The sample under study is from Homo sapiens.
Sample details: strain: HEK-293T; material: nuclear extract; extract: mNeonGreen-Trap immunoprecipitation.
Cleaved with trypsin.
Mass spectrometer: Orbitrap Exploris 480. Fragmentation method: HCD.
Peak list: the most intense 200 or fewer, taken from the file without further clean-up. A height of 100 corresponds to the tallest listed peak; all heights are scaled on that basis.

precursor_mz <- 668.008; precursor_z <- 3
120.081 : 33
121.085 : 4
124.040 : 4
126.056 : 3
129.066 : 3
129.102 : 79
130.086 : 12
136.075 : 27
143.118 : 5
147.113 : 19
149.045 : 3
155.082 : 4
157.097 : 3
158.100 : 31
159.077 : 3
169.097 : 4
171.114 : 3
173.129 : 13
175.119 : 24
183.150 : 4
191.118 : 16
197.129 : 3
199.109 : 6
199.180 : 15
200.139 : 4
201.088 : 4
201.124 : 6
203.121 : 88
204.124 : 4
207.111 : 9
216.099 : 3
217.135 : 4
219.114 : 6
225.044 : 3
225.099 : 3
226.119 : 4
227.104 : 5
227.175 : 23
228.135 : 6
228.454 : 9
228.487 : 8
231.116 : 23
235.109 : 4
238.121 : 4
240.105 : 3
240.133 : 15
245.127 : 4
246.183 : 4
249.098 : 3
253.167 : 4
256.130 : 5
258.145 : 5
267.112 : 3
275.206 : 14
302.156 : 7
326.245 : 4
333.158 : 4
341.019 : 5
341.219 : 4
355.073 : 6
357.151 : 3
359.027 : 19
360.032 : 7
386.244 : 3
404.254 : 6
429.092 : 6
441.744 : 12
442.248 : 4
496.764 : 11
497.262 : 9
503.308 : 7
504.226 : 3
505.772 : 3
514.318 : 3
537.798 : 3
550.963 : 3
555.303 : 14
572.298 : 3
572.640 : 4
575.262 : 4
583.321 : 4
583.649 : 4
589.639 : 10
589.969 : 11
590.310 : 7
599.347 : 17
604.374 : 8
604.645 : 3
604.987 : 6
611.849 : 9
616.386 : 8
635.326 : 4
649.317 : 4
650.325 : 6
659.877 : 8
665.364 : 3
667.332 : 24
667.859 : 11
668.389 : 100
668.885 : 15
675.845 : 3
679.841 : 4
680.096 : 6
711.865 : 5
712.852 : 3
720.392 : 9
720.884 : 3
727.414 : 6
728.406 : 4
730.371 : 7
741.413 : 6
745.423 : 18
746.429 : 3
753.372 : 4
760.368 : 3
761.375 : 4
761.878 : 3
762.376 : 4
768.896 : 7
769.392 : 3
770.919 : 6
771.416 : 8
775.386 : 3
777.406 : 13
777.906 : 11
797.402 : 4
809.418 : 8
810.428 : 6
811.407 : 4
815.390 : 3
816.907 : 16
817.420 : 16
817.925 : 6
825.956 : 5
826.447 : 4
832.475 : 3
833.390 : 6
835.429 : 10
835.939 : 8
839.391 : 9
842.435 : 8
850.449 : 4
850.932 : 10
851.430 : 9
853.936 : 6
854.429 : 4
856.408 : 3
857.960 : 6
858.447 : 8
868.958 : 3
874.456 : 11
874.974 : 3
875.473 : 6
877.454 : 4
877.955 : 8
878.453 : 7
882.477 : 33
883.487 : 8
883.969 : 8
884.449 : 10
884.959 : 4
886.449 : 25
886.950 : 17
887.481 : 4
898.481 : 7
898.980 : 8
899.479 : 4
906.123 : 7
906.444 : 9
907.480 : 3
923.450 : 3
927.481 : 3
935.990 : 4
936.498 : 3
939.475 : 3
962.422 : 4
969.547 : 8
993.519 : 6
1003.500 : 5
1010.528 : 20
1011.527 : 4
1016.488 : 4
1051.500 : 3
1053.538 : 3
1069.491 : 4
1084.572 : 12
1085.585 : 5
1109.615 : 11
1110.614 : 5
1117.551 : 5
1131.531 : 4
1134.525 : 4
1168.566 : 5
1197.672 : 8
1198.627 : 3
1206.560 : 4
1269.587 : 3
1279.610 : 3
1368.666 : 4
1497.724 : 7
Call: MVAFNNQIDHEVTVEKK 99%
Elemental formula: C87H140N24O28S; Calculated monoisotopic mass: 2000.9990 Da; Matched intensity: 29%; Bonds covered: 13 of 16; From protein: Midasin (MDN1, Q9NU22); Protein positions: 1920-1936; Species: Homo sapiens; Observed mass: 2001.002 Da
Marked peaks: 120.081 [imm(F)], 121.085 [imm(F) 13C], 129.102 [y1-H2O], 130.086 [y1-NH3], 147.113 [y1], 203.121 [a2], 204.124 [a2 13C], 231.116 [b2], 275.206 [y2], 302.156 [b3], 333.158 [internal AFN], 386.244 [y3-H2O], 404.254 [y3], 504.226 [internal FNNQ], 590.310 [y10-H2O(2+)], 604.374 [y5], 711.865 [y12-NH3(2+)], 720.392 [y12(2+)], 768.896 [y13-NH3(2+)], 769.392 [y13-NH3(2+) 13C], 777.406 [y13(2+)], 777.906 [y13(2+) 13C], 832.475 [y7], 842.435 [y14-NH3(2+)], 850.932 [y14(2+)], 851.430 [y14(2+) 13C], 877.454 [y15-H2O(2+)], 877.955 [y15-NH3(2+)], 878.453 [y15-NH3(2+) 13C], 886.449 [y15(2+)], 886.950 [y15(2+) 13C], 927.481 [y16-NH3(2+)], 935.990 [y16(2+)], 936.498 [y16(2+) 13C], 969.547 [y8], 1084.572 [y9], 1197.672 [y10]
Likely also present: LLVQHEINTLR (2+, m/z 668.39): 175.119 [y1], 227.175 [b2], 326.245 [b3], 616.386 [y5], 745.423 [y6], 1109.615 [y9]